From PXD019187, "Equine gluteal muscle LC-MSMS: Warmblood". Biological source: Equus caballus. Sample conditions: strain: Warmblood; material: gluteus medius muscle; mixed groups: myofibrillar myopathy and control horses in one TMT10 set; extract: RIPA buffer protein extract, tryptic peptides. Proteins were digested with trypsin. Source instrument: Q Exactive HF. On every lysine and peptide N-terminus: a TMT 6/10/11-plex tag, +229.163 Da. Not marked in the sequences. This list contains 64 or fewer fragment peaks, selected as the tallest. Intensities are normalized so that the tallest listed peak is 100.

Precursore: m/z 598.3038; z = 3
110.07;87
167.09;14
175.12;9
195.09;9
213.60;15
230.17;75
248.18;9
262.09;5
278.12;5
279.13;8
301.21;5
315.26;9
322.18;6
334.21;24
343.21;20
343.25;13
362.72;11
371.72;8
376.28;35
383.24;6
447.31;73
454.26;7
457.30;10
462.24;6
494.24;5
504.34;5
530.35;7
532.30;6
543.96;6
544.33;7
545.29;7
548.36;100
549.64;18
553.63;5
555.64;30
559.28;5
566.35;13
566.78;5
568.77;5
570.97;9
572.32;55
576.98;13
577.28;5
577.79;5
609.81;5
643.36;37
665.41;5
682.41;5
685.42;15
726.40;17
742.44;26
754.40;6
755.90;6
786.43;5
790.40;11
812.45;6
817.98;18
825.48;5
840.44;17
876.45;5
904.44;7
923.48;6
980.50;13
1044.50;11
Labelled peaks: 110.07 -> H immonium; 167.09 -> internal-GH-CO; 195.09 -> internal-GH; 230.17 -> cleaved tag; 262.09 -> internal-M(+15.99)N; 315.26 -> a1; 334.21 -> y4-H2O++; 343.21 -> y4++; 343.25 -> b1; 362.72 -> y5-H2O++; 371.72 -> y5++; 376.28 -> y1; 447.31 -> y2; 457.30 -> b2; 530.35 -> y3-H2O; 544.33 -> a3; 548.36 -> y3; 566.78 -> y8-H2O++; 572.32 -> b3; 576.98 -> precursor-CH4SO+++; 643.36 -> b4; 685.42 -> y4; 726.40 -> b5-CH4SO; 742.44 -> y5; 790.40 -> b5; 825.48 -> y6-CH4SO; 840.44 -> b6-CH4SO; 876.45 -> a6; 904.44 -> b6; 1044.50 -> b8-CH4SO
What it could be:
* INDAM(+15.99)NM(+15.99)GHTAK - 99%
Modifications: oxidation on M5 and oxidation on M7 | Molecular formula: C68[13C]8H127N19[15N]2O24S2 | Precursor mass error: -6.6 ppm | Share of listed intensity explained: 73% | Cleavages seen: 11 of 11 | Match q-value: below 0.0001 | Species: Equus caballus | Observed mass: 1791.890 Da | Residues whose order the peaks leave open: none